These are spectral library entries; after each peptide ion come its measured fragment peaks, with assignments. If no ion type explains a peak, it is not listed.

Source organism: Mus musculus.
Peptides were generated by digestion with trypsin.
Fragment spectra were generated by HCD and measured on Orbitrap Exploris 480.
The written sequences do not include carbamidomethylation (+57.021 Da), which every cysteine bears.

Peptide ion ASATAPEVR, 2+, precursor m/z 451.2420
112.087	7	imm(R-NH3)
131.081	30	a2
141.065	14	b2-H2O
145.097	9	int. AT-CO
155.081	13	int. AT-H2O
158.092	10	y1-NH3
159.076	28	b2
173.092	11	int. AT
175.119	58	y1
212.103	26	b3-H2O
227.101	7	int. PE
250.645	23	y4(2+)
274.187	39	y2
313.151	14	b4-H2O
403.233	5	y3
406.720	5	y8-H2O(2+)
483.257	17	y4-NH3
500.283	100	y4
571.319	54	y5
672.367	66	y6
725.391	7	y7-H2O
743.403	44	y7
830.439	8	y8
Confidence: 99%